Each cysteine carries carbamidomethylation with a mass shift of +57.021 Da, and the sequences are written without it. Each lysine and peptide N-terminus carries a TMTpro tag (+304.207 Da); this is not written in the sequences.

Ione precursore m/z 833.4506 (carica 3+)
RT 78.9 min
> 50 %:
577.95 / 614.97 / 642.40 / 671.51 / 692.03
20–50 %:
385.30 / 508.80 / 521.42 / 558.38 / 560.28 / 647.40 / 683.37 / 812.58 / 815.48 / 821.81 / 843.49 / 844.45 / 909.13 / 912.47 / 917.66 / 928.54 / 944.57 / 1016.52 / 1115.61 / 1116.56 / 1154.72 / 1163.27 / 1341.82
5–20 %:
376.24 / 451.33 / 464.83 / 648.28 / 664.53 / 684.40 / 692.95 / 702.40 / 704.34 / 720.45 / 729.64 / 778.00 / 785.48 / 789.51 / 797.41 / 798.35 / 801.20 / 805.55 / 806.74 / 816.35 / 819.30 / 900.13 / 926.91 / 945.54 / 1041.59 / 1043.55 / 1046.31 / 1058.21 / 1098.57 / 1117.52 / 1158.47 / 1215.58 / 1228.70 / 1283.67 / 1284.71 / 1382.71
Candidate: APSPGDVLLEVN[Deamidated]GTPVSGLTNR (likely, 80%) / other (long shot, 20%)
Fragment matches:
y6: 647.40
y8: 843.49
y9: 944.57
y11: 1116.56
y12: 1215.58
y14 2+: 729.64
b1: 376.24
b7: 928.54
b8: 1041.59
b9: 1154.72
b10: 1283.67
b10 2+: 642.40
b11: 1382.71
b11 2+: 692.03
b13 2+: 778.00
y11-H2O: 1098.57
y14-H2O 2+: 720.45
b16-H2O 2+: 917.66
b19-H2O 2+: 1046.31
y5 or b3: 560.28
y6 iso1: 648.28
y8 iso1: 844.45
y9 iso1: 945.54
y11 iso1: 1117.52
b10 iso1: 1284.71

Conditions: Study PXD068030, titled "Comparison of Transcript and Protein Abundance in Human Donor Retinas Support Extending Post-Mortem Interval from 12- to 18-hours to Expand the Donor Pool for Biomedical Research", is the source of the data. Species: Homo sapiens. Sample conditions: material: retina (macular punch inferior to fovea); mixed in multiplex: post-mortem interval 12 h and 18 h, 7 donors; fraction: high pH fraction 22% acetonitrile. The peptides result from digestion with trypsin. Spectra were recorded on Orbitrap Eclipse using CID fragmentation. Fragment m/z values are accurate only to about 0.5.